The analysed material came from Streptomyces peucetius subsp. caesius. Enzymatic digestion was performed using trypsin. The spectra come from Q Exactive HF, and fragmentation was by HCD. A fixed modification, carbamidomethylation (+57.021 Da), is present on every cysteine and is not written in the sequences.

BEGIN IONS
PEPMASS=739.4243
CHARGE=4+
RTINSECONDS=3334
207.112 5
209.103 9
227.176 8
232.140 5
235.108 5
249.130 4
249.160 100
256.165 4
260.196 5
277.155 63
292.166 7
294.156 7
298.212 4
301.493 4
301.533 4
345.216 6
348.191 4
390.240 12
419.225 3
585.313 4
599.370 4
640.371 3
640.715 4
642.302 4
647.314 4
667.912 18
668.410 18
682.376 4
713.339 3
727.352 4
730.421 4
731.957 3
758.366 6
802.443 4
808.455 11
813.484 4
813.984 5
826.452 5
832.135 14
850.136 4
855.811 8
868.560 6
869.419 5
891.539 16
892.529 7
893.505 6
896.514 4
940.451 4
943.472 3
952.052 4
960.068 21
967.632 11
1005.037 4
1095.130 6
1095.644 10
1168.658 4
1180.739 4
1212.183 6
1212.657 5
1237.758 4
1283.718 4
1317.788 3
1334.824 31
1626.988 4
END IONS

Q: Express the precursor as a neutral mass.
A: 2953.668 Da, obtained as 4 × (m/z − 1.00728).

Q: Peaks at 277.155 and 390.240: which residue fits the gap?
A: A residue mass of 113.084, that of leucine or isoleucine (L/I), matches the observed gap of 113.085.

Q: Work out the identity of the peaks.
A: y2 260.196, y5 599.370, y7 868.560, y8 967.632, y10 1180.739, y11 1237.758, y12 1334.824, y12++ 667.912, y13++ 731.957, y14++ 813.484, y16++ 891.539, y17++ 960.068, y17+++ 640.371, y20++ 1095.130, y20+++ 730.421, y21++ 1168.658, y22++ 1212.183, y22+++ 808.455, y23+++ 832.135, y24+++ 855.811, y25+++ 893.505, b2 277.155, b3 390.240, y12-NH3 1317.788, a2 249.160, int(SF-CO) 207.112, int(LL) 227.176, int(SF) 235.108, int(LAA) 256.165, int(YK) 292.166, int(VHG) 294.156, int(LLA) 298.212, y12++ 13C 668.410, y14++ 13C 813.984

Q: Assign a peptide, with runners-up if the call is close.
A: YLLAASFGNVHGVYKPGNVVLRPELLK
Assignment confidence: high, 99%